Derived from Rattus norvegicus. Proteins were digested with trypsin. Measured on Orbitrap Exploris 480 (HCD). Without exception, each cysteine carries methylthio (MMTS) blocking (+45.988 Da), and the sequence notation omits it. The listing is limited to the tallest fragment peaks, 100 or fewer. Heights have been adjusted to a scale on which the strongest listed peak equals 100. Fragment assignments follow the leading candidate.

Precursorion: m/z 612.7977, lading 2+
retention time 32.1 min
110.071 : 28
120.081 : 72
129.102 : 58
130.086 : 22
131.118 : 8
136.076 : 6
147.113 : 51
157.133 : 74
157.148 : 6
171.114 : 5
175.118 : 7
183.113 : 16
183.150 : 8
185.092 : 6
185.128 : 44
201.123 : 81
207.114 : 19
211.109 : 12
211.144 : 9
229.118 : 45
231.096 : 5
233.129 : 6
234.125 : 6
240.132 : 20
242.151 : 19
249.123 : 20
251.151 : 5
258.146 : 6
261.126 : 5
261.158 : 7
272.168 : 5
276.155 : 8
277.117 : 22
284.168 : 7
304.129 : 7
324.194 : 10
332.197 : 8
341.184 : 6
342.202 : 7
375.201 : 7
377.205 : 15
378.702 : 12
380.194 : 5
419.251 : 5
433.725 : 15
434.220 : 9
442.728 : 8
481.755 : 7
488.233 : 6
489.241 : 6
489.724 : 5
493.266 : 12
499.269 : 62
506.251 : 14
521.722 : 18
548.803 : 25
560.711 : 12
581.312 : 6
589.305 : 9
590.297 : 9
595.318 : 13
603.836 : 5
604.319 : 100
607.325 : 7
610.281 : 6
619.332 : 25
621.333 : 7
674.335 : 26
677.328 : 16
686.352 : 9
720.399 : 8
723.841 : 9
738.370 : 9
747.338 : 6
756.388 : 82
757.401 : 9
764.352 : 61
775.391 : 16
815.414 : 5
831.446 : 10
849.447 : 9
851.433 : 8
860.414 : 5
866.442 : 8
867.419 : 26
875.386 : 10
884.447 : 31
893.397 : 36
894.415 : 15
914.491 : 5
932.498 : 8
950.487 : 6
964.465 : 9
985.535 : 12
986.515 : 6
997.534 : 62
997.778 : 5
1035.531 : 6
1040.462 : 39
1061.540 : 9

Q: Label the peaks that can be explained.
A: 120.081 Imm-F, 129.102 y(1)-H2O, 130.086 y(1)-NH3, 147.113 y(1), 157.133 a(2), 185.128 b(2), 261.158 y(2), 332.197 b(3), 375.201 y(3), 489.241 y(4), 590.297 y(5), 677.328 y(6), 747.338 y(7)-NH3, 764.352 y(7), 875.386 y(8)-H2O, 893.397 y(8), 1040.462 y(9)

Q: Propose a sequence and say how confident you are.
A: ALFESSTNNNK
Probability correct: 99%
Other contenders: n/a

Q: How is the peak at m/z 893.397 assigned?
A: The ion at m/z 893.397 is y(8), corresponding to the last 8 residues (ESSTNNNK), charge 1+.

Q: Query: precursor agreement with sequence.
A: m/z calculated: 612.7964. Resulting error: +2.1 ppm.